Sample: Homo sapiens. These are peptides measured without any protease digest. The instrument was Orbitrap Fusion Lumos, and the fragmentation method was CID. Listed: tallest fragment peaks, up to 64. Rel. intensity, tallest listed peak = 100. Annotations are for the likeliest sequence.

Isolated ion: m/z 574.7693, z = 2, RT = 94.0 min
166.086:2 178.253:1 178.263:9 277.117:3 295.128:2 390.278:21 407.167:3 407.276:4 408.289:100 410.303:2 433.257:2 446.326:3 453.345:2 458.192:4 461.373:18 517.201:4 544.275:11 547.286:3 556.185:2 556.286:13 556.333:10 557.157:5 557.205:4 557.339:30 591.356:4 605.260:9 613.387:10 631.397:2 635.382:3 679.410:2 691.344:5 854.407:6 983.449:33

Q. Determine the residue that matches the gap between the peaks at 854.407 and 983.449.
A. The spacing of 129.042 matches glutamate (E), whose residue mass is 129.043.

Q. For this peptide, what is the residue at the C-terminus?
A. Phenylalanine (F).

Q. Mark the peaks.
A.
mz,ion
166.09,y1+
277.12,y2-H2O+
295.13,y2+
458.19,y3+
544.28,b5+
605.26,y4+
691.34,b6+
854.41,b7+
983.45,b8+

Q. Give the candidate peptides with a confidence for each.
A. {"FPEGLFYEF": 0.99}

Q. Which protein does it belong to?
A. LIM and senescent cell antigen-like-containing domain protein 1 (LIMS1, P48059), residues 45 to 53; it is shared, with other genes numbering 1.